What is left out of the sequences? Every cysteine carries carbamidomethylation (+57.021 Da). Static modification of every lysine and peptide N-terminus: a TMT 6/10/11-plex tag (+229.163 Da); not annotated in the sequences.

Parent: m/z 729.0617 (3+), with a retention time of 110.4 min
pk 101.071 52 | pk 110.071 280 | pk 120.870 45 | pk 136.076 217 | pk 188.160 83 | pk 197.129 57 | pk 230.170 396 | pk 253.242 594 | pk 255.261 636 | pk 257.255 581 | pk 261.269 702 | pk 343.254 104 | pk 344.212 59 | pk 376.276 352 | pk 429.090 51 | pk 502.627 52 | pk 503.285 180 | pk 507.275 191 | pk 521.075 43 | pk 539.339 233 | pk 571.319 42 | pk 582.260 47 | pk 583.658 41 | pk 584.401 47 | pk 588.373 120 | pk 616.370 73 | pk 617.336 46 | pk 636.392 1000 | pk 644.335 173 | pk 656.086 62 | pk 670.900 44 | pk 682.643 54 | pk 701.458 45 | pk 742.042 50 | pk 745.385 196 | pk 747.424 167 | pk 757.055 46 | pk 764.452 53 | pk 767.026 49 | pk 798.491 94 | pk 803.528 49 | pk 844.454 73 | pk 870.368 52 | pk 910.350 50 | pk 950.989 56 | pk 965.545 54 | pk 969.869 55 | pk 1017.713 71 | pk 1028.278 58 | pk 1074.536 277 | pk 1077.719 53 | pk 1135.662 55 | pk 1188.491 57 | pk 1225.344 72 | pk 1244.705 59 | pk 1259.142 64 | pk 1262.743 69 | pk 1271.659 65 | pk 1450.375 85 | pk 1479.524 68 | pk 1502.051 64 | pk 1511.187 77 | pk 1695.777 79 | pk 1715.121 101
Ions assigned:
101.071	Imm-Q
110.071	Imm-H
136.076	Imm-Y
230.170	tag ion
344.212	b(1)
376.276	y(1)
507.275	b(2)
539.339	y(2)
636.392	y(3)
644.335	b(3)
745.385	b(4)
747.424	y(4)-NH3
764.452	y(4)
844.454	b(5)
1074.536	b(7)
Top candidate: NYHTVTEIAYQPYK
Probability: 99%
Also possible: none
Modifications: only the fixed ones
Chemical formula: C96[13C]8H155N21[15N]2O28
Error: +0.5 ppm
Intensity explained: 41%
Bond coverage: 10 of 13
Source protein: Protein phosphatase 1 regulatory subunit 32 (MGAL_10B083336, A0A8B6DUH0)
Organism: Mytilus galloprovincialis
Precursor neutral mass: 2184.163 Da
Order not fixed by the main ion series: T6-E7, I8-Y10

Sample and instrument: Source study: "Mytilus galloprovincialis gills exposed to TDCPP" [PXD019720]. Organism of origin: Mytilus galloprovincialis. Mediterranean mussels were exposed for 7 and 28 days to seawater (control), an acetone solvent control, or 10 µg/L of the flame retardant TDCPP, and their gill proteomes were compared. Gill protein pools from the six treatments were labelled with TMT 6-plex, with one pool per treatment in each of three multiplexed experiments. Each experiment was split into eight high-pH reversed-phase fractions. Sample details: run type: fraction series; material: gills; mixed conditions: control, solvent control (acetone) and TDCPP 10 µg/L at 7 and 28 days; extract: high pH reversed-phase peptide fraction; fraction: fraction 5. Enzymatic digestion was performed using trypsin. MS/MS acquired on LTQ Orbitrap Elite.